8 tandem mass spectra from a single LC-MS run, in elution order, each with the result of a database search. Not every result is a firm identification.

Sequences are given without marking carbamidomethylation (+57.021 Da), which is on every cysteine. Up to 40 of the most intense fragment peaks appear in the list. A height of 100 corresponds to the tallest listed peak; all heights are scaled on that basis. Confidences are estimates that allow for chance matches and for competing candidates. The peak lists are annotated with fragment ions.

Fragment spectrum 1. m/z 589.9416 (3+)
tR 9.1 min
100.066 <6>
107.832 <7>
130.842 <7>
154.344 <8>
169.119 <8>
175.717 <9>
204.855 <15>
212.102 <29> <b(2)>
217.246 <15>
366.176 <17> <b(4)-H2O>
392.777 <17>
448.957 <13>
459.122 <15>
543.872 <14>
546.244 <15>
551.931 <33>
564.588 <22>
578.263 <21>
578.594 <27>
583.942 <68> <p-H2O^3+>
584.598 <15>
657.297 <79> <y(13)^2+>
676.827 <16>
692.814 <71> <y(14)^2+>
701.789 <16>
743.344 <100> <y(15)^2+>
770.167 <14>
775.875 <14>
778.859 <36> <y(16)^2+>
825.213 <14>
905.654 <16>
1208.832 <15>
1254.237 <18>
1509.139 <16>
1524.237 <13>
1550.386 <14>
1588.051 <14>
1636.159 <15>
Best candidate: NPATAGASRSQGGGHEDR - 0.60

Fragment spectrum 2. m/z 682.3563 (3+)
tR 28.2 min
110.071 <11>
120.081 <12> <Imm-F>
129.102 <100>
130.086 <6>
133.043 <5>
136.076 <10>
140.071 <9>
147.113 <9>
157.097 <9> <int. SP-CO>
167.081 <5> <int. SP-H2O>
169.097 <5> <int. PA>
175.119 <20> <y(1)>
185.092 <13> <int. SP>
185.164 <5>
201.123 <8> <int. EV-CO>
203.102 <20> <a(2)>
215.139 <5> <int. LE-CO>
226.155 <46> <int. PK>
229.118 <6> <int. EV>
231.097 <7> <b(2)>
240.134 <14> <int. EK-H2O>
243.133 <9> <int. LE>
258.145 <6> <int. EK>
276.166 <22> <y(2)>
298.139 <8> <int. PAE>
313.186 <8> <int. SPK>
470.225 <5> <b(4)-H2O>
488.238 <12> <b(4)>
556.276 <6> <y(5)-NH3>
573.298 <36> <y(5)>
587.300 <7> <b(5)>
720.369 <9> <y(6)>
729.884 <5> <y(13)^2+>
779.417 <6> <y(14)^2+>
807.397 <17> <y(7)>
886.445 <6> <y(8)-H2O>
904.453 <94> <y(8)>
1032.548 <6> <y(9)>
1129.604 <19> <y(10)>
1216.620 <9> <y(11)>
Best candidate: TEKEVLESPKPSFPAETR - 0.99
Precursor error: -0.3 ppm | Bond coverage: 12 of 17

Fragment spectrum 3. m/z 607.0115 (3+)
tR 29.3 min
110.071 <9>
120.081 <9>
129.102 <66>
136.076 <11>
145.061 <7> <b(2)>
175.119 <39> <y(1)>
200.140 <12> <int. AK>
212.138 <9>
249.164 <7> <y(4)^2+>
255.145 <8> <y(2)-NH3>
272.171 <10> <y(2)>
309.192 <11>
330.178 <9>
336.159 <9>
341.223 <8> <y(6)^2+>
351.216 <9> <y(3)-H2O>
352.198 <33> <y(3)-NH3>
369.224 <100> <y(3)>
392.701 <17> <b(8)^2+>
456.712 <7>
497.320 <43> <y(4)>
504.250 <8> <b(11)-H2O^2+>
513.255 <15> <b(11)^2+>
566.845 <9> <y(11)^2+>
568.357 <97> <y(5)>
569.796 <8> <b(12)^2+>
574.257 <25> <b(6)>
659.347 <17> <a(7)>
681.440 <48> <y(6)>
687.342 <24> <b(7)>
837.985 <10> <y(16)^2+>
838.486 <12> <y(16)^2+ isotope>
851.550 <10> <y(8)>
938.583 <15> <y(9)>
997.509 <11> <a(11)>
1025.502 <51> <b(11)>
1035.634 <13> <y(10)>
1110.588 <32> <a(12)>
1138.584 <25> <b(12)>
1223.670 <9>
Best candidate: GSGSERLPPSGLLAKPPR - 0.99
Precursor error: +0.8 ppm | Bond coverage: 13 of 17

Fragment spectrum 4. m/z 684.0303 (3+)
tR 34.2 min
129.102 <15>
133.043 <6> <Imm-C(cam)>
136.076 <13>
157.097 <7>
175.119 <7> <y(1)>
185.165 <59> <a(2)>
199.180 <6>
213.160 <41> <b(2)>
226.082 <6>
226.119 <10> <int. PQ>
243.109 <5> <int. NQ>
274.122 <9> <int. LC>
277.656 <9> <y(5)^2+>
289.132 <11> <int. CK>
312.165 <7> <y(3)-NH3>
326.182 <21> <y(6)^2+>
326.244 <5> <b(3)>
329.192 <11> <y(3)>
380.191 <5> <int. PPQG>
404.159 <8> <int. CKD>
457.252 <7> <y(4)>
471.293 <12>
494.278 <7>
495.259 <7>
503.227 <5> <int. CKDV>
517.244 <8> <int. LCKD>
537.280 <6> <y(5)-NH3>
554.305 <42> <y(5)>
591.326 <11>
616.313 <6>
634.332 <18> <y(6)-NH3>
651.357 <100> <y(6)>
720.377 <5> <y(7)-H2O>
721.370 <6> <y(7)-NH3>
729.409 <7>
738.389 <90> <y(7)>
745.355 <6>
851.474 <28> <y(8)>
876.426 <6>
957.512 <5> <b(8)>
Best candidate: VLLCKDVENQLSPPQGPR - 0.99
Precursor error: +0.7 ppm | Bond coverage: 10 of 17

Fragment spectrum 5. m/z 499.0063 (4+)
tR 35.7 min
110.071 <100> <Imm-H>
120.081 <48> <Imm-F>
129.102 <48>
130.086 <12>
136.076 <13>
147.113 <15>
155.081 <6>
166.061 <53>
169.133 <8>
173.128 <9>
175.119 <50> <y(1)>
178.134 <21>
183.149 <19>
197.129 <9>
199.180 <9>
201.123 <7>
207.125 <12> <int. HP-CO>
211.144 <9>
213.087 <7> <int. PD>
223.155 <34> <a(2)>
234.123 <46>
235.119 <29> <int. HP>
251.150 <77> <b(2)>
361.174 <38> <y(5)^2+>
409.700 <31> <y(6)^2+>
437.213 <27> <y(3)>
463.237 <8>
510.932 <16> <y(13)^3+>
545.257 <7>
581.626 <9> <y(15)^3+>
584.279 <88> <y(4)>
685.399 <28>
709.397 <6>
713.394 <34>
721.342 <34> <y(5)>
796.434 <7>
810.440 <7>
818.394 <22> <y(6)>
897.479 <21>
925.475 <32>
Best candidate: LHPDVRALGSEPHFFDR - 0.90
Precursor error: -0.2 ppm | Bond coverage: 7 of 16

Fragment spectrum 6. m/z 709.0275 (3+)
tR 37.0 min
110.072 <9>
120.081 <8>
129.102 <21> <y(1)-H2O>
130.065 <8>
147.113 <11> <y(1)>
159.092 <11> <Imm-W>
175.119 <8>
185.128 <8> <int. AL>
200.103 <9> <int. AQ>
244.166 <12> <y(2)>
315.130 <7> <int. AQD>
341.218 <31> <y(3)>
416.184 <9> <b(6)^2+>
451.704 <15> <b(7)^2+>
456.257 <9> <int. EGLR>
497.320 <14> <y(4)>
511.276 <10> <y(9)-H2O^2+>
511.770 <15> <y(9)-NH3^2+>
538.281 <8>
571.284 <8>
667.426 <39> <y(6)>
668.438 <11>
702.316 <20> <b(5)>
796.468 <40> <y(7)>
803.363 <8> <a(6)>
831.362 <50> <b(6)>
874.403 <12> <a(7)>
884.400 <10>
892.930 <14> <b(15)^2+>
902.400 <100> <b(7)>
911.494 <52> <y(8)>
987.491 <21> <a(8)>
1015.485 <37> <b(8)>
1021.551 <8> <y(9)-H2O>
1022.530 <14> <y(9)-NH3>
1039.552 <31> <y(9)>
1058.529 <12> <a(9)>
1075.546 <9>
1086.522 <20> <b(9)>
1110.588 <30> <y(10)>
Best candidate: ERETWEALAQDEGLRPPK - 0.99
Precursor error: +0.3 ppm | Bond coverage: 12 of 17

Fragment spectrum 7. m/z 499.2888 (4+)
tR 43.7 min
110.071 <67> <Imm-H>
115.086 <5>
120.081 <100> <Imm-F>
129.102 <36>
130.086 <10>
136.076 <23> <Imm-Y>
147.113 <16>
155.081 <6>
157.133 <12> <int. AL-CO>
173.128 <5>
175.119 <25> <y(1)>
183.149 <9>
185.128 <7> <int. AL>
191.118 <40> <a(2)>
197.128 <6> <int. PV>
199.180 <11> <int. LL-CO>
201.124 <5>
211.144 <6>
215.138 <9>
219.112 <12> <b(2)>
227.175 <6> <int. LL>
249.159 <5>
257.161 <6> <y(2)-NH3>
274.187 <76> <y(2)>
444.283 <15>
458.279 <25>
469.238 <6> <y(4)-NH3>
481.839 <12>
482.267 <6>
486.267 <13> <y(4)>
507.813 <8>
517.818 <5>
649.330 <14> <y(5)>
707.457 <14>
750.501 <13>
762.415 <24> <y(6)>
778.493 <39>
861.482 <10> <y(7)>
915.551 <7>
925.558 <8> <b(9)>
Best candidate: AFALLRPVGAHVLYPDVR - 0.90
Precursor error: -0.0 ppm | Bond coverage: 8 of 17

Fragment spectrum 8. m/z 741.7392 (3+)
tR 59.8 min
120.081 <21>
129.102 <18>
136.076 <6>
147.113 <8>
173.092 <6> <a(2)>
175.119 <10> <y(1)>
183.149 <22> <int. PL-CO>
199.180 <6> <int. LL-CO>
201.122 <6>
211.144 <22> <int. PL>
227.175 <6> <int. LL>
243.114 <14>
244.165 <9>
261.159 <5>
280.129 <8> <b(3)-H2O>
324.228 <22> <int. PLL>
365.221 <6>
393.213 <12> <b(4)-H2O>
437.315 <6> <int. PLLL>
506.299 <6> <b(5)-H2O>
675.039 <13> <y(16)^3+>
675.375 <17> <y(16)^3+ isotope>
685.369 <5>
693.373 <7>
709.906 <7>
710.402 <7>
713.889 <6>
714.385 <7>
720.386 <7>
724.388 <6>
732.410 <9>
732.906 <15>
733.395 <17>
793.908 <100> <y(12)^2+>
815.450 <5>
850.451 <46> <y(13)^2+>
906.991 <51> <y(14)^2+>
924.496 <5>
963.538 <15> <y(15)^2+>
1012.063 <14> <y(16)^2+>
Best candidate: EAPLLLPSWVQELWETRR - 0.90
Precursor error: +4.9 ppm | Bond coverage: 6 of 17

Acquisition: Sample conditions: run type: standard. MS2 fragmentation method: HCD. These are synthetic peptides, not a digest.